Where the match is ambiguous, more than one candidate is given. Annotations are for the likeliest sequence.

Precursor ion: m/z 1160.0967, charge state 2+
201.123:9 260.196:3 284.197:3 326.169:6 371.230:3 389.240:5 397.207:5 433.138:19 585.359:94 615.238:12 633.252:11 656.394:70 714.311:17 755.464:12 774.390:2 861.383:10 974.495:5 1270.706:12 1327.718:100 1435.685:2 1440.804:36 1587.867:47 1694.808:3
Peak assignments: y2 +IK 260.196 | y3 +E 389.240 | y5 +PV 585.359 | y6 +A 656.394 | y7 +V 755.464 | y12 1270.706 | y13 +G 1327.718 | y14 +I 1440.804 | y15 +F 1587.867 | b2 +TV 201.123 | b6 633.252 | y3-H2O 371.230 | b6-H2O 615.238 | b7-H2O 714.311 | b8-H2O 861.383 | int. LVA 284.197 | int. PVE 326.169 | int. APVE 397.207 | int. MGED 433.138
First choice: TVMGEDVFIGSNNSLVAPVEIK
ID confidence: very high
Lower-ranked matches: -
Modifications: none; Chemical formula: C102H167N25O34S; Bond coverage: 11 of 21; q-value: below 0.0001; Species: Pseudomonas putida; Order not fixed by the main ion series: T1-V2, M3-D6, S11-L15, P18-V19, I21-K22

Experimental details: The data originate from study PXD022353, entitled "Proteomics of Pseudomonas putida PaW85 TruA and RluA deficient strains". The biological source of the sample is Pseudomonas putida KT2440. Experimental condition: strain: PaW85 (KT2440 isogenic); material: whole cells; genotype: wild type; medium: M9 glucose + casamino acids; time: mid-log phase. The protease here was trypsin. MS/MS acquired on LTQ Orbitrap XL.